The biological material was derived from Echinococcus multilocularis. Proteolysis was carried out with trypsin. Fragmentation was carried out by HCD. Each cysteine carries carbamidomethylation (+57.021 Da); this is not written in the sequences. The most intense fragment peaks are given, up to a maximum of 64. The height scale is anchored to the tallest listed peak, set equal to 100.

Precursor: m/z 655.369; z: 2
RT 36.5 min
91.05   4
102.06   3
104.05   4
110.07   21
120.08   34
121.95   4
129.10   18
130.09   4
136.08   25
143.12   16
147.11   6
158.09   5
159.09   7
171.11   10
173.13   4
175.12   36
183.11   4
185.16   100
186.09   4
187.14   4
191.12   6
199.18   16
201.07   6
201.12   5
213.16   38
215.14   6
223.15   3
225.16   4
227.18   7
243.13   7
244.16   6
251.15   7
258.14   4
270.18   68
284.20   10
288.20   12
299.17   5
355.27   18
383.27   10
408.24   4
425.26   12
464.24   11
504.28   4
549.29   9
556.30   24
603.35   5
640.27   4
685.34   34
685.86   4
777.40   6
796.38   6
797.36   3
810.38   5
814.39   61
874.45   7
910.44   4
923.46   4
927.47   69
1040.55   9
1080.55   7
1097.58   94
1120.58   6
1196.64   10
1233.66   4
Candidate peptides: {"IVGLLEEMHLR": "very high"}
Mods: none | Formula: C58H100N16O16S | Monoisotopic mass: 1308.7224 Da | Bonds covered: 10 of 10 | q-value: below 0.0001 | Protein match: Fragile X mental retardation syndrome (EmuJ_000524600, A0A068Y0H2) | Organism: Echinococcus multilocularis | Order not shown by the fragments: none
Peak labels: 175.12 y1, 288.20 y2, 425.26 y3, 556.30 y4, 685.34 y5, 814.39 y6, 927.47 y7, 464.24 y7²⁺, 1040.55 y8, 1097.58 y9, 549.29 y9²⁺, 1196.64 y10, 213.16 b2, 270.18 b3, 383.27 b4, 158.09 y1-NH3, 408.24 y3-NH3, 796.38 y6-H2O, 797.36 y6-NH3, 910.44 y7-NH3, 1080.55 y9-NH3, 185.16 a2, 355.27 a4, 143.12 internal GL-CO, 171.11 internal GL, 199.18 internal LL-CO, 215.14 internal LE-CO, 223.15 internal HL-CO, 227.18 internal LL, 243.13 internal LE, 251.15 internal HL, 284.20 internal GLL, 102.06 imm(E), 104.05 imm(M), 110.07 imm(H)